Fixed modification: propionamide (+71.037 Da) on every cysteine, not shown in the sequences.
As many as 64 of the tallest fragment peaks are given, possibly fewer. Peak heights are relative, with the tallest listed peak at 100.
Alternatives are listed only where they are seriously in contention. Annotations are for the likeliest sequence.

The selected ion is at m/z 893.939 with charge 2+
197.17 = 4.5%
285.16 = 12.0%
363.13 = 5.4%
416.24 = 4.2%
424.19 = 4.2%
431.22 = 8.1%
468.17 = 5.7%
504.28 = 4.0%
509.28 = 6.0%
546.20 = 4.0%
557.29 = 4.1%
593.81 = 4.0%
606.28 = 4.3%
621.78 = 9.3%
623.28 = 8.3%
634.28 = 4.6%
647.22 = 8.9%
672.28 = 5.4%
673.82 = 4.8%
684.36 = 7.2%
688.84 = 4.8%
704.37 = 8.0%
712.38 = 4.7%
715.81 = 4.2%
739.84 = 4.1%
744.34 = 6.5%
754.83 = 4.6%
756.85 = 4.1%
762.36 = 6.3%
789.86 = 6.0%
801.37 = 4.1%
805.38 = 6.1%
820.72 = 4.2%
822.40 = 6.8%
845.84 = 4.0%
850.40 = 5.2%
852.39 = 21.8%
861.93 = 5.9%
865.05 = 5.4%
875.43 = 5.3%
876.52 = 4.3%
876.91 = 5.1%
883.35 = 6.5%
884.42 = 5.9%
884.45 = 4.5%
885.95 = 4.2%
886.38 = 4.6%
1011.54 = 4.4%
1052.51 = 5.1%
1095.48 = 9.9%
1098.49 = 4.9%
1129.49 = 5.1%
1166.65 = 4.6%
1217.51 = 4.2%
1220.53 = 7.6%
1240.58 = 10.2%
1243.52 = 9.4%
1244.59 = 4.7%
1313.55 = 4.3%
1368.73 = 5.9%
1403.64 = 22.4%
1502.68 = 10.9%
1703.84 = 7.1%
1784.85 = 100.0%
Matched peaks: b3+ = 285.16, y5+ = 623.28, b8-NH3+ = 805.38, b8+ = 822.40, y7+ = 852.39, y9+ = 1052.51, y11+ = 1240.58, y12+ = 1403.64
Putative peptide: AVNVYSTSITQETMSR
Probability: 0.90
Close rivals: none
Matched intensity: 19%
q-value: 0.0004
From protein: Microtubule-associated protein RP/EB family member 2 (MAPRE2, Q15555)
Protein's organism: Homo sapiens
Residues the ladder does not order: A1-N3, S6-T7, T10-Q11, E12-R16

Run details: The origin of the sample is Homo sapiens. Enzymatic digestion was performed using trypsin. The spectra were recorded on timsTOF Pro.